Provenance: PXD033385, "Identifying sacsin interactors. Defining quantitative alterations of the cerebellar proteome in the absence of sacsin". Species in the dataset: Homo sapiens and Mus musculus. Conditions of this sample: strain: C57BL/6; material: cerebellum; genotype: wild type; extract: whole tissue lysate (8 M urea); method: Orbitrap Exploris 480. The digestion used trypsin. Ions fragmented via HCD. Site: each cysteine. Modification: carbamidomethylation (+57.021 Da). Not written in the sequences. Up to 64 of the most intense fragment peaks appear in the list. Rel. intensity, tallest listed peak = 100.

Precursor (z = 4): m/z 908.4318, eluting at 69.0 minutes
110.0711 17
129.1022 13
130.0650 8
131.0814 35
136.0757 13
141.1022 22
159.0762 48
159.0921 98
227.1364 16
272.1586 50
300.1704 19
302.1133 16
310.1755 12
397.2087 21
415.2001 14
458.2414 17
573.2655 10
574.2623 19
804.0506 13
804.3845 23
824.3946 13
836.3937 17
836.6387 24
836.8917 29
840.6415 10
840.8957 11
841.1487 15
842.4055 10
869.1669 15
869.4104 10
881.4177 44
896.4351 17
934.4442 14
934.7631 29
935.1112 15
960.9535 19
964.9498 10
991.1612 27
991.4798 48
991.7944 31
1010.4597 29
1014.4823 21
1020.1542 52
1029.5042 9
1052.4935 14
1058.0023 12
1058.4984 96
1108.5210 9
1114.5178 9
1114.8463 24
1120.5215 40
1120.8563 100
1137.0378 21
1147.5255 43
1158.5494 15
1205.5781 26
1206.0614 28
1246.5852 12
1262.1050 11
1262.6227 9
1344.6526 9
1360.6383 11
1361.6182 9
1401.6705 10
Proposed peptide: SALWDSGLDYLHGTGHGVGSFLNVHEGPCGISYK (0.99)
Modifications: only the fixed ones; Chemical formula: C162H236N44O50S; Calculated monoisotopic mass: 3629.6998 Da; Matched intensity: 69%; Order not fixed by the main ion series: S1-A2, S6-L8, D9-Y10, G17-L22, P28-I31, Y33-K34
Peak assignments: 110.0711 H immonium, 129.1022 y1-H2O+, 131.0814 a2+, 136.0757 Y immonium, 159.0762 b2+, 159.0921 W immonium, 272.1586 b3+, 300.1704 internal LW, 302.1133 internal WD, 310.1755 y2+, 397.2087 y3+, 415.2001 internal LWD, 458.2414 b4+, 573.2655 b5+, 574.2623 y10++, 804.0506 y23+++, 804.3845 y23+++ iso1, 824.3946 y7+, 840.6415 y31++++, 840.8957 y31++++ iso1, 841.1487 y31++++ iso2, 881.4177 y8+, 934.4442 y26+++, 960.9535 y18++, 1010.4597 y9+, 1020.1542 y29+++, 1029.5042 y19++, 1058.0023 y20++, 1058.4984 y30+++, 1108.5210 y21++, 1120.5215 y31+++, 1120.8563 y31+++ iso1, 1137.0378 y22++, 1147.5255 y10+, 1205.5781 y23++, 1246.5852 y11+, 1262.1050 y24++, 1360.6383 y12+